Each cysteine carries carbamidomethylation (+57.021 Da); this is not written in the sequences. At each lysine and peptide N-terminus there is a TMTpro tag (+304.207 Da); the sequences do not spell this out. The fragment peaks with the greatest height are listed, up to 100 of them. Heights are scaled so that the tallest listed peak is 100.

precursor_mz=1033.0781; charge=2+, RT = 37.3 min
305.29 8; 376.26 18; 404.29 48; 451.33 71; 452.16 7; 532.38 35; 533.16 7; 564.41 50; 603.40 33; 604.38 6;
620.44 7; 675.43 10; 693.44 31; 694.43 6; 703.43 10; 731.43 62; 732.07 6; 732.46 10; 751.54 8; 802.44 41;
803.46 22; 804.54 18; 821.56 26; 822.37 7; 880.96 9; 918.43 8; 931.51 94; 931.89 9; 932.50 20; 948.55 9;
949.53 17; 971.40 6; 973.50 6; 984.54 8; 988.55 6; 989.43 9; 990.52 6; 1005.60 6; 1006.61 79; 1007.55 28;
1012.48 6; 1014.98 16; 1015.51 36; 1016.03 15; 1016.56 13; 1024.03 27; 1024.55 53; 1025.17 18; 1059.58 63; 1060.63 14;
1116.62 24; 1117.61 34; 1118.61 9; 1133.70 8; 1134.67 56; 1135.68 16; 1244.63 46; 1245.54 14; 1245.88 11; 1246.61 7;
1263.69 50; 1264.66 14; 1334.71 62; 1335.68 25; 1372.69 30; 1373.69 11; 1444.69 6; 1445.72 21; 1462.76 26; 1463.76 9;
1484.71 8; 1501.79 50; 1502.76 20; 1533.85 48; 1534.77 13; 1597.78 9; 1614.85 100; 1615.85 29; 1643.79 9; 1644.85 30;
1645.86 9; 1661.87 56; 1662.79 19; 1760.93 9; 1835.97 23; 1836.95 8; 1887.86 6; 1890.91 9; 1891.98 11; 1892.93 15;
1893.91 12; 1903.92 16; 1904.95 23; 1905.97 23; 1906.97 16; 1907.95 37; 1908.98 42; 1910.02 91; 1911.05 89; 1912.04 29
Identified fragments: 451.33 y1 +K, 564.41 y2 +L, 693.44 y3 +E, 821.56 y4 +Q, 949.53 y5 +Q, 1006.61 y6 +G, 1134.67 y7 +Q, 1263.69 y8 +E, 1334.71 y9 +A, 1462.76 y10 +Q, 732.07 y10++, 1533.85 y11 +A, 1661.87 y12 +Q, 404.29 b1 +V, 532.38 b2 +Q, 603.40 b3 +A, 731.43 b4 +Q, 802.44 b5 +A, 931.51 b6 +E, 1059.58 b7 +Q, 1116.62 b8 +G, 1244.63 b9 +Q, 1372.69 b10 +Q, 1501.79 b11 +E, 1614.85 b12 +L, 675.43 y3-H2O, 988.55 y6-H2O, 1444.69 y10-H2O, 1445.72 y10-NH3, 1484.71 b11-NH3, 1597.78 b12-NH3, 376.26 a1, 703.43 a4, 1024.55 p-H2O++, 452.16 y1 13C, 604.38 b3 13C, 694.43 y3 13C, 822.37 y4 13C, 1007.55 y6 13C, 1060.63 b7 13C, 1135.68 y7 13C, 1245.54 b9 13C, 1264.66 y8 13C, 1335.68 y9 13C, 1373.69 b10 13C, 1463.76 y10 13C, 1502.76 b11 13C, 1534.77 y11 13C, 1615.85 b12 13C, 1662.79 y12 13C
Leading candidate: VQAQAEQGQQELK
Confidence: 0.99
Formula: C76[13C]14H151N21[15N]4O29; Error: -2.1 ppm; Backbone bonds with an ion: 12 of 12; Precursor neutral mass: 2064.142 Da; Residues the ladder does not order: none

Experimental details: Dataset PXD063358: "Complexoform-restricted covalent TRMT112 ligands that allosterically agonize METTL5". The sample comes from Homo sapiens. The protease used was trypsin. MS2 fragmentation method: CID. MS2 resolution: low (0.5 m/z tolerance).